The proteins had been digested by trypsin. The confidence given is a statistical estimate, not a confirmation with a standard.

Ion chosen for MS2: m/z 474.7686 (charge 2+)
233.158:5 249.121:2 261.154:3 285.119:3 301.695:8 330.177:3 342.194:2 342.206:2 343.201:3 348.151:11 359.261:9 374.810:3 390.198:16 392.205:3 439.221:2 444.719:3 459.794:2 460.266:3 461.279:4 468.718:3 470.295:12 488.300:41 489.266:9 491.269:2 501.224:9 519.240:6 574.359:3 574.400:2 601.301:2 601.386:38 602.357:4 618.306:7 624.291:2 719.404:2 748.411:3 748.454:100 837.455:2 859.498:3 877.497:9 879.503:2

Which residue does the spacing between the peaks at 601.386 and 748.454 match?
The match is phenylalanine (F): gap 147.068, residue mass 147.068.

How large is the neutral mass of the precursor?
The m/z less the proton mass (1.00728), all multiplied by 2, is 947.523 Da.

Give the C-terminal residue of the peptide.
That is lysine (K).

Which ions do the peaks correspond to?
348.15 -> b3, 359.26 -> y3, 390.20 -> internal EFI, 470.30 -> y4-H2O, 488.30 -> y4, 489.27 -> internal FIEV, 519.24 -> internal EFIE, 601.39 -> y5, 748.45 -> y6, 877.50 -> y7

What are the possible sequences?
AEFIEVLK, confident

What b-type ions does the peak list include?
b3.